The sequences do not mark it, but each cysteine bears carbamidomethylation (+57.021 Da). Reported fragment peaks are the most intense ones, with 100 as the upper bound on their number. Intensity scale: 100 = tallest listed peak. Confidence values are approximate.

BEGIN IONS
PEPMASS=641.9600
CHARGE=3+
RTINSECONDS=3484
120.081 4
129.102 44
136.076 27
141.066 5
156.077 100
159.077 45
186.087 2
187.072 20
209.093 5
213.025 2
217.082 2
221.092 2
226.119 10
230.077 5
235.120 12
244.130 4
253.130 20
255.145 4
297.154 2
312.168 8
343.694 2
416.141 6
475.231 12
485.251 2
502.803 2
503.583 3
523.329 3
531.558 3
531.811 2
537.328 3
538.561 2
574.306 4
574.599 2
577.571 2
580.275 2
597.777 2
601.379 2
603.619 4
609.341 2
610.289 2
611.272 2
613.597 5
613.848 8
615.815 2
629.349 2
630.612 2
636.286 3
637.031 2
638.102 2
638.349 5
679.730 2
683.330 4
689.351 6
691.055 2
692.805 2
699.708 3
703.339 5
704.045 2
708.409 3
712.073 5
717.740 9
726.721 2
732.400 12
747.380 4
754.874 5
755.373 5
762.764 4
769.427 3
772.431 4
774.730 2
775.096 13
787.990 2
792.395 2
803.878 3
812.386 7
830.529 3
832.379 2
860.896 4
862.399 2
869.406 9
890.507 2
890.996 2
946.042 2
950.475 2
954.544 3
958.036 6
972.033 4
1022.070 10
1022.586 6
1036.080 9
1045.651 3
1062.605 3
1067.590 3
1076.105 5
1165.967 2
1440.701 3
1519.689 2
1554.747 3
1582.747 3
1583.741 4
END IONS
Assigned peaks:
mz,ion
156.077,y1 +H
255.145,y2 +V
312.168,y3 +G
475.231,y4 +Y
703.339,y6 +EV
832.379,y7 +E
615.815,y10++ +RKN
689.351,y11++ +F
754.874,y12++ +M
812.386,y13++ +D
869.406,y14++ +N
603.619,y15+++ +A
187.072,b2 +DA
416.141,b4 +ND
611.272,b10++
803.878,y13-NH3++
860.896,y14-NH3++
159.077,a2
636.286,precursor-NH3+++
186.087,int(AN)
221.092,int(YG)
230.077,int(ND)
120.081,Imm-F
136.076,Imm-Y
755.373,y12++ 13C
Match: DANDMFRKNEEVYGVH 99%
Modifications: none
Matched intensity: 46%
Bond coverage: 12 of 15
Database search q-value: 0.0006
From protein: Ataxin-2-like protein (LOC113495904, A0A7E5VQT9)
Taxon: Trichoplusia ni
Observed mass: 1922.858 Da
Cleavage: one end was not made by the enzyme

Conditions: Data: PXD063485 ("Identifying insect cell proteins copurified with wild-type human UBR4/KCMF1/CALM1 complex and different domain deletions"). The biological material was derived from Trichoplusia ni. The sample: strain: High Five cells; material: purified recombinant human UBR4/KCMF1/CALM1 complex with copurified insect proteins; extract: HisTrap affinity and size-exclusion purification. Digestion: Asp-N. How were the spectra acquired? On Orbitrap Exploris 480, using HCD.